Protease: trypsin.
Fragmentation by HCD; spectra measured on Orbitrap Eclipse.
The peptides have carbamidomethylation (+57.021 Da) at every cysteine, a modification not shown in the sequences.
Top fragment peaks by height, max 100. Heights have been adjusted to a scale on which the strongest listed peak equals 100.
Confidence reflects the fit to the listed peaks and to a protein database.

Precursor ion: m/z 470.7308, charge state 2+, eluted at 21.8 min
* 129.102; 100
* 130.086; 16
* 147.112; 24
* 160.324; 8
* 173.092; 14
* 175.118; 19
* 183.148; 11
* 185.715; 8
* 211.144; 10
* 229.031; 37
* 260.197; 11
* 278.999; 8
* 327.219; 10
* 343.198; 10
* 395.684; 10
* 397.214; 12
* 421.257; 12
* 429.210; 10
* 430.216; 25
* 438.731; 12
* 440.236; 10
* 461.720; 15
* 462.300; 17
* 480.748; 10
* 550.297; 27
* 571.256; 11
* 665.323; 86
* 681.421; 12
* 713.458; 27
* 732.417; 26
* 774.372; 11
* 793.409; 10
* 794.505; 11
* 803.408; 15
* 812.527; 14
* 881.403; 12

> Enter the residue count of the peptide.
Length: 7 residues.

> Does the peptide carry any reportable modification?
Yes. Mods: oxidation on M1.

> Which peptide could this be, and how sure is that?
M(ox)KDEVFR
Match confidence: 99%
Alternatives: -

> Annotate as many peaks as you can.
175.12 y1
397.21 y6++
421.26 y3
438.73 p-CH4SO++
461.72 p-H2O++
550.30 y4
665.32 y5

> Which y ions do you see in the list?
y1, y3, y4, y5 and y6.

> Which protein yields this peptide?
85/88 kDa calcium-independent phospholipase A2 (PLA2G6, O60733), residues 544 to 550.

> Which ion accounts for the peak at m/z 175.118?
For m/z 175.118, the assignment is y1: the last residue (R), charge 1+.

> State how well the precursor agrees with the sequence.
Calc. m/z 470.7315, error -1.4 ppm.